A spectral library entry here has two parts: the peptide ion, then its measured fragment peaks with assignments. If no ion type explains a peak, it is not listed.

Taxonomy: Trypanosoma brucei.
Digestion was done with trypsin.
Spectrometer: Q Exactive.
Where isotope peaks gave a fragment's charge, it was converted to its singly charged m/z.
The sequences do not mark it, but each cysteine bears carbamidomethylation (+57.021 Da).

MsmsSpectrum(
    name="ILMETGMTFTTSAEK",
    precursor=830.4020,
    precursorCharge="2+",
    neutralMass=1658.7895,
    mz=[104.053,120.081,129.103,130.087,147.113,199.181,217.137,227.176,233.095,245.131,258.144,261.091,276.158,344.128,347.192,362.137,374.174,434.224,487.257,508.240,535.273,636.321,783.391,884.438,1015.483,1072.504,1173.549,1284.568,1302.587,1415.610,1433.627],
    relInt=[0.268,0.292,0.229,0.039,0.158,0.956,0.219,1.000,0.182,0.108,0.051,0.322,0.064,0.066,0.050,0.096,0.122,0.194,0.072,0.030,0.146,0.304,0.246,0.416,0.212,0.839,0.768,0.069,0.522,0.074,0.286],
    annotation=["M immonium","F immonium","y1-H2O+","y1-NH3+","y1+","a2+","internal LM-CO","b2+","internal MT","internal LM","y2-H2O+","internal ME","y2+","internal MET-H2O","y3+","internal MET","internal LME","y4+","b4+","y9++","y5+","y6+","y7+","y8+","y9+","y10+","y11+","y12-H2O+","y12+","y13-H2O+","y13+"]
)
P(correct): 0.99

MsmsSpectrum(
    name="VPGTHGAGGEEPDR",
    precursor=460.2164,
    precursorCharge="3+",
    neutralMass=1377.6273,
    mz=[102.055,110.072,112.087,155.082,169.134,175.120,185.092,194.104,195.088,197.128,213.088,370.172,387.199,393.188,516.240,521.246,554.248,631.277,645.282,702.303,759.327,830.361,887.384,1024.447,1182.517,1279.568],
    relInt=[0.169,0.476,0.025,0.077,0.022,0.430,0.044,0.025,0.072,0.024,0.042,0.049,0.420,0.035,0.104,0.025,0.030,0.042,0.036,0.022,0.269,0.126,0.406,0.299,0.231,1.000],
    annotation=["E immonium","H immonium","R-NH3 immonium","internal PG","a2+","y1+","internal PD-CO","y3++","internal HG","b2+","internal PD","y3-NH3+","y3+","internal PGTH","y4+","internal PGTHGA","y11-H2O++","y13-H2O++","y5+","y6+","y7+","y8+","y9+","y10+","y12+","y13+"]
)
P(correct): 0.99